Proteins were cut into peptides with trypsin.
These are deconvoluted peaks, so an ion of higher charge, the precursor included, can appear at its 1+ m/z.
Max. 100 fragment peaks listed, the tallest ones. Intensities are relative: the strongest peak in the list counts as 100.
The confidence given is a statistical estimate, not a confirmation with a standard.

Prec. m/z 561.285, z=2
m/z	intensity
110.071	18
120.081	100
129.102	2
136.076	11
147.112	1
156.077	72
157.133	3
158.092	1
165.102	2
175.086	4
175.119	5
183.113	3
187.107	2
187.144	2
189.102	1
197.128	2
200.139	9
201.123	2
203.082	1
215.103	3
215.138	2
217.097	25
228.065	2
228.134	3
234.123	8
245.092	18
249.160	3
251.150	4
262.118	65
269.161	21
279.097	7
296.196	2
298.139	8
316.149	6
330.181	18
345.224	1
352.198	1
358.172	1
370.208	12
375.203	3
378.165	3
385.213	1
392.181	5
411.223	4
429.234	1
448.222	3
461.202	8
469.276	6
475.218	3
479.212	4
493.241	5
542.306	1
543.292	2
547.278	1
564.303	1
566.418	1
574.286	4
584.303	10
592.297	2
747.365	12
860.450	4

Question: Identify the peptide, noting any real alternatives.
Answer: FNIYDVTLH
Assignment confidence: 0.99
Also possible: none

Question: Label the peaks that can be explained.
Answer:
ion	m/z
immonium H	110.071
immonium F	120.081
immonium Y	136.076
y1	156.077
VT-H2O internal	183.113
DV-CO internal	187.107
TL-CO internal	187.144
TL-H2O internal	197.128
NI-CO internal	200.139
VT internal	201.123
DV internal	215.103
TL internal	215.138
NI internal	228.134
a2	234.123
b2-NH3	245.092
y2-H2O	251.150
b2	262.118
y2	269.161
YD internal	279.097
DVT-H2O internal	298.139
DVT internal	316.149
y3-H2O	352.198
b3-NH3	358.172
y3	370.208
b3	375.203
YDV internal	378.165
IYD internal	392.181
DVTL internal	429.234
y4	469.276
YDVT internal	479.212
y5	584.303
y6	747.365
y7	860.450

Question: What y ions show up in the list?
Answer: y1, y2, y3, y4, y5, y6 and y7.

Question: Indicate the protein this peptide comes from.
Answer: Translation elongation factor 2 (LOC118265757, A0A9R0CZA2, Spodoptera frugiperda), residues 688 to 696 (not unique: other genes encoding it, 3).

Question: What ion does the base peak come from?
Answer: The signal at m/z 120.081 corresponds to immonium F, namely the immonium ion of phenylalanine.